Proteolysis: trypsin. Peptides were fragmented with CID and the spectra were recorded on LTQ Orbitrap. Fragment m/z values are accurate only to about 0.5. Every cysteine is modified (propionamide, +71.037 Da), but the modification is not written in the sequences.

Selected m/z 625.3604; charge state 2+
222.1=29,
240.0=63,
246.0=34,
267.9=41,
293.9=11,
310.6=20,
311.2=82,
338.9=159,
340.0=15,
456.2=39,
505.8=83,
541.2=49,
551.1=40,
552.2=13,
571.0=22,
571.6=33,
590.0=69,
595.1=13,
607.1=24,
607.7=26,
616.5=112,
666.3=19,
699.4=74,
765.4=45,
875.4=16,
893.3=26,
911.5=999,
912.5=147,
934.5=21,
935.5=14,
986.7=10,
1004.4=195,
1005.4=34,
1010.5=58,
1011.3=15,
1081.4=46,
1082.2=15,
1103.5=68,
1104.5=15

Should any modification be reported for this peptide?
No, nothing to report.

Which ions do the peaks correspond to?
246.0 is y2 | 571.0 is y5 | 699.4 is y6 | 911.5 is y8 | 1010.5 is y9 | 505.8 is y9 2+ | 1081.4 is y10 | 541.2 is y10 2+ | 590.0 is y11 2+ | 240.0 is b3 | 338.9 is b4 | 551.1 is b6 | 875.4 is b9 | 1004.4 is b10 | 1103.5 is b11 | 893.3 is y8-H2O | 222.1 is b3-H2O | 311.2 is a4 | 616.5 is prec-H2O 2+ | 552.2 is b6 13C | 912.5 is y8 13C | 1005.4 is b10 13C | 1011.3 is y9 13C | 1104.5 is b11 13C

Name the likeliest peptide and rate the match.
APAVPDKPVEVK - very high

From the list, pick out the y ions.
y2, y5, y6, y8, y9, y10 and y11.

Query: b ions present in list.
b3, b4, b6, b9, b10 and b11.

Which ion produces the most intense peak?
The ion at m/z 911.5 is y8, corresponding to the last 8 residues (PDKPVEVK), charge 1+.

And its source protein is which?
Cytochrome c3 family protein (Defa_01760, A0ABQ0E4Q9), residues 22 to 33.